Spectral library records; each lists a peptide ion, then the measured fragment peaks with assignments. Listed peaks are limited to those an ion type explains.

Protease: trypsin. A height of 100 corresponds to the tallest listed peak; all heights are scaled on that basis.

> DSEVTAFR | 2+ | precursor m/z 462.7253
x=120.081 | relInt=51 | ann=imm F
x=158.092 | relInt=27 | ann=y1-NH3
x=175.072 | relInt=38 | ann=a2
x=175.119 | relInt=72 | ann=y1
x=185.055 | relInt=31 | ann=b2-H2O
x=203.066 | relInt=29 | ann=b2
x=305.162 | relInt=19 | ann=y2-NH3
x=314.100 | relInt=50 | ann=b3-H2O
x=322.186 | relInt=14 | ann=y2
x=332.109 | relInt=12 | ann=b3
x=393.224 | relInt=19 | ann=y3
x=494.271 | relInt=100 | ann=y4
x=593.341 | relInt=60 | ann=y5
x=722.383 | relInt=32 | ann=y6
Probability: 99%

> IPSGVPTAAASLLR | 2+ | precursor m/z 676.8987
x=129.102 | relInt=3 | ann=int(GV-CO)
x=157.097 | relInt=3 | ann=int(GV)
x=159.076 | relInt=2 | ann=int(AS)
x=167.081 | relInt=1 | ann=int(PS-H2O)
x=171.113 | relInt=3 | ann=int(PT-CO)
x=175.119 | relInt=14 | ann=y1
x=181.097 | relInt=1 | ann=int(PT-H2O)
x=183.149 | relInt=9 | ann=a2
x=185.092 | relInt=9 | ann=int(PS)
x=199.108 | relInt=3 | ann=int(PT)
x=211.144 | relInt=8 | ann=b2
x=224.103 | relInt=7 | ann=int(PSG-H2O)
x=226.119 | relInt=2 | ann=int(SGV-H2O)
x=242.113 | relInt=24 | ann=int(PSG)
x=244.130 | relInt=1 | ann=int(SGV)
x=280.165 | relInt=2 | ann=b3-H2O
x=298.176 | relInt=2 | ann=b3
x=327.202 | relInt=3 | ann=a4
x=337.187 | relInt=3 | ann=b4-H2O
x=341.182 | relInt=30 | ann=int(PSGV)
x=355.197 | relInt=9 | ann=b4
x=412.219 | relInt=2 | ann=int(PTAAA)
x=426.271 | relInt=21 | ann=a5
x=450.268 | relInt=5 | ann=y9(2+)
x=454.267 | relInt=6 | ann=b5
x=488.320 | relInt=2 | ann=y4
x=559.357 | relInt=2 | ann=y5
x=620.353 | relInt=2 | ann=y13(2+)
x=630.394 | relInt=4 | ann=y6
x=701.432 | relInt=5 | ann=y7
x=802.480 | relInt=6 | ann=y8
x=881.513 | relInt=3 | ann=y9-H2O
x=882.514 | relInt=4 | ann=y9-NH3
x=899.530 | relInt=100 | ann=y9
x=998.594 | relInt=2 | ann=y10
x=1055.627 | relInt=7 | ann=y11
x=1142.651 | relInt=14 | ann=y12
x=1239.707 | relInt=4 | ann=y13
Probability: 99%

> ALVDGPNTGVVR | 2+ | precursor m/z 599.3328
x=127.087 | relInt=9 | ann=int(GP-CO)
x=129.102 | relInt=8 | ann=int(GV-CO)
x=155.082 | relInt=4 | ann=int(GP)
x=157.099 | relInt=3 | ann=int(GV)
x=157.133 | relInt=100 | ann=a2
x=158.092 | relInt=3 | ann=y1-NH3
x=175.119 | relInt=31 | ann=y1
x=185.128 | relInt=95 | ann=b2
x=187.107 | relInt=6 | ann=int(VD-CO)
x=212.103 | relInt=4 | ann=int(PN)
x=213.160 | relInt=4 | ann=int(LV)
x=215.102 | relInt=8 | ann=int(VD)
x=216.099 | relInt=2 | ann=int(NT)
x=258.144 | relInt=3 | ann=int(TGV)
x=272.123 | relInt=4 | ann=int(VDG)
x=274.187 | relInt=6 | ann=y2
x=284.196 | relInt=6 | ann=b3
x=362.708 | relInt=3 | ann=y7-H2O(2+)
x=363.201 | relInt=5 | ann=y7-NH3(2+)
x=370.173 | relInt=3 | ann=int(GPNT)
x=371.714 | relInt=8 | ann=y7(2+)
x=391.219 | relInt=4 | ann=y8-H2O(2+)
x=391.714 | relInt=4 | ann=y8-NH3(2+)
x=400.224 | relInt=6 | ann=y8(2+)
x=430.277 | relInt=16 | ann=y4
x=531.325 | relInt=11 | ann=y5
x=628.341 | relInt=4 | ann=y6-NH3
x=645.368 | relInt=7 | ann=y6
x=742.420 | relInt=33 | ann=y7
x=781.434 | relInt=2 | ann=y8-H2O
x=782.418 | relInt=6 | ann=y8-NH3
x=799.441 | relInt=97 | ann=y8
x=896.456 | relInt=10 | ann=y9-H2O
x=897.448 | relInt=7 | ann=y9-NH3
x=914.467 | relInt=85 | ann=y9
x=995.528 | relInt=5 | ann=y10-H2O
x=1013.536 | relInt=30 | ann=y10
Probability: 99%

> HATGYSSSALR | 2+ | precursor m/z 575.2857
x=136.075 | relInt=20 | ann=imm Y
x=155.081 | relInt=3 | ann=int(AT-H2O)
x=158.092 | relInt=4 | ann=y1-NH3
x=173.092 | relInt=6 | ann=int(AT)
x=175.119 | relInt=33 | ann=y1
x=181.108 | relInt=47 | ann=a2
x=209.103 | relInt=100 | ann=b2
x=271.176 | relInt=4 | ann=y2-NH3
x=310.151 | relInt=4 | ann=b3
x=359.241 | relInt=2 | ann=y3
x=533.302 | relInt=3 | ann=y5
x=566.282 | relInt=7 | ann=prec-H2O(2+)
x=620.337 | relInt=9 | ann=y6
x=783.398 | relInt=5 | ann=y7
x=840.419 | relInt=24 | ann=y8
x=923.457 | relInt=12 | ann=y9-H2O
x=941.468 | relInt=65 | ann=y9
x=994.501 | relInt=4 | ann=y10-H2O
x=1012.504 | relInt=38 | ann=y10
Probability: 99%

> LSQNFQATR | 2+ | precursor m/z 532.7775
x=120.081 | relInt=34 | ann=imm F
x=158.093 | relInt=14 | ann=y1-NH3
x=173.129 | relInt=36 | ann=a2
x=175.119 | relInt=70 | ann=y1
x=183.113 | relInt=29 | ann=b2-H2O
x=198.086 | relInt=12 | ann=int(SQ-H2O)
x=201.123 | relInt=37 | ann=b2
x=216.098 | relInt=37 | ann=int(SQ)
x=276.166 | relInt=12 | ann=y2
x=311.171 | relInt=13 | ann=b3-H2O
x=347.204 | relInt=60 | ann=y3
x=423.714 | relInt=25 | ann=y7-H2O(2+)
x=458.238 | relInt=13 | ann=y4-NH3
x=475.260 | relInt=61 | ann=y4
x=622.331 | relInt=61 | ann=y5
x=719.346 | relInt=13 | ann=y6-NH3
x=736.373 | relInt=100 | ann=y6
x=847.408 | relInt=20 | ann=y7-NH3
x=864.432 | relInt=51 | ann=y7
Probability: 99%